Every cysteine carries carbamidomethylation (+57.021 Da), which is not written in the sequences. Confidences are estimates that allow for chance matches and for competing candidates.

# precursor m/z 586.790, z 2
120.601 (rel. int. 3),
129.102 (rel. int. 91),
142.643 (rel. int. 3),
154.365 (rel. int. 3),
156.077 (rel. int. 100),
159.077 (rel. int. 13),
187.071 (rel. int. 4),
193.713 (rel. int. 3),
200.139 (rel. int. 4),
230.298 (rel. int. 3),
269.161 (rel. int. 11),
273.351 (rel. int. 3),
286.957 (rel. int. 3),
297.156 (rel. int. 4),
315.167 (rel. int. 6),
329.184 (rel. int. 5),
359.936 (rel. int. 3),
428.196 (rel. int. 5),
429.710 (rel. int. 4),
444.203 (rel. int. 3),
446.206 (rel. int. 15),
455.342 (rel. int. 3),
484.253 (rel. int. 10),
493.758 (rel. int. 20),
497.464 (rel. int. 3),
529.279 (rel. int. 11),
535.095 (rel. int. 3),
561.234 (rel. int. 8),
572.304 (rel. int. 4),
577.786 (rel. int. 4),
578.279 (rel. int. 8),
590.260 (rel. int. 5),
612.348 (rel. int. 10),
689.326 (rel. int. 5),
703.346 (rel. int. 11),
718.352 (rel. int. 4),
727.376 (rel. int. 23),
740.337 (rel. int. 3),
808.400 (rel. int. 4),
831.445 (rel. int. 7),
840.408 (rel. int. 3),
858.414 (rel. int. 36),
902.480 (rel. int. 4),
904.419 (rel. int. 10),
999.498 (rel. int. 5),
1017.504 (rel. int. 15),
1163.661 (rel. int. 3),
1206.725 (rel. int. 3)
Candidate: DAKMDKSQIH (very strong, 99%)
Mods: none; Bond coverage: 8 of 9; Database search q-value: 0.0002; Measured neutral mass: 1171.565 Da
Fragment matches: y1 = 156.077 | y7 = 858.414 | y6 = 727.376 | y8^2 = 493.758 | b9 = 1017.504 | b4 = 446.206 | a2 = 159.077 | y9^2 = 529.279 | y2 = 269.161 | y5 = 612.348 | y4 = 484.253 | b8 = 904.419 | b5 = 561.234 | precursor-17^2 = 578.279 | b3 = 315.167 | b9-18 = 999.498 | b4-18 = 428.196 | b6 = 689.326 | int(SQI) = 329.184 | precursor-18^2 = 577.786 | b3-18 = 297.156 | int(AK) = 200.139 | b2 = 187.071 | y7^2 = 429.710 | y7-18 = 840.408 | b8-17^2 = 444.203

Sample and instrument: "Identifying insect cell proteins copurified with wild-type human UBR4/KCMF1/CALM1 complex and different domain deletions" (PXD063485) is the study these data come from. Biological source: Trichoplusia ni. The sample: strain: High Five cells; material: purified recombinant human UBR4/KCMF1/CALM1 complex with copurified insect proteins; extract: HisTrap affinity and size-exclusion purification. Proteins were subjected to digestion with Asp-N. Tandem mass spectra were obtained on Orbitrap Exploris 480 by means of HCD fragmentation.